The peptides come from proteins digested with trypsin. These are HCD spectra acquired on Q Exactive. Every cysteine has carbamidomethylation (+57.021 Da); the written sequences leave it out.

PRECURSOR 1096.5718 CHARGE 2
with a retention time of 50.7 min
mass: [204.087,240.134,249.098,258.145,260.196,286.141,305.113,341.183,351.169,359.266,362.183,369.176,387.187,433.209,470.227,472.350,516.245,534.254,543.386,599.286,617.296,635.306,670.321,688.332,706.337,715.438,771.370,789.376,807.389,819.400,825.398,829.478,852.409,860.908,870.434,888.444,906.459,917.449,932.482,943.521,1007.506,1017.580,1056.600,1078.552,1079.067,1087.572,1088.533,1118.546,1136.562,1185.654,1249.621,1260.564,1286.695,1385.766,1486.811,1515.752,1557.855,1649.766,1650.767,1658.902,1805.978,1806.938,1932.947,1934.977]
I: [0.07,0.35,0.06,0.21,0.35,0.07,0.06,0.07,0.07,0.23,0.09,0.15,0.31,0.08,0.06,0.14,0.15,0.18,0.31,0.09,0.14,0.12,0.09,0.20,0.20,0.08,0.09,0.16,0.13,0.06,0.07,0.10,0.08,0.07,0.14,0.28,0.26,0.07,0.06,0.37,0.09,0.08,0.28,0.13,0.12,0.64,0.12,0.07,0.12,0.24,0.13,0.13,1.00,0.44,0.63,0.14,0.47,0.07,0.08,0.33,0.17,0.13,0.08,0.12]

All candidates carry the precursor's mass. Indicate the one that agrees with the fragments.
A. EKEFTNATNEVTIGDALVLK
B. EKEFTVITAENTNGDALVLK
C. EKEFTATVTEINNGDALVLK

C, sequence EKEFTATVTEINNGDALVLK. Matching the b and y ions to the spectrum gives 18 for A, 19 for B and 31 for C.

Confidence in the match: very strong
Peak identities:
m/z 240.134: b2-H2O
m/z 258.145: b2
m/z 260.196: y2
m/z 359.266: y3
m/z 369.176: b3-H2O
m/z 387.187: b3
m/z 472.350: y4
m/z 516.245: b4-H2O
m/z 534.254: b4
m/z 543.386: y5
m/z 617.296: b5-H2O
m/z 635.306: b5
m/z 688.332: b6-H2O
m/z 706.337: b6
m/z 715.438: y7
m/z 789.376: b7-H2O
m/z 807.389: b7
m/z 825.398: b15^2+
m/z 829.478: y8
m/z 860.908: b16^2+
m/z 888.444: b8-H2O
m/z 906.459: b8
m/z 917.449: b17^2+
m/z 943.521: y9
m/z 1007.506: b9
m/z 1056.600: y10
m/z 1087.572: parent-H2O^2+
m/z 1118.546: b10-H2O
m/z 1136.562: b10
m/z 1185.654: y11
m/z 1249.621: b11
m/z 1286.695: y12
m/z 1385.766: y13
m/z 1486.811: y14
m/z 1557.855: y15
m/z 1649.766: b15
m/z 1650.767: b15 isotope
m/z 1658.902: y16
m/z 1805.978: y17
m/z 1932.947: b18
m/z 1934.977: y18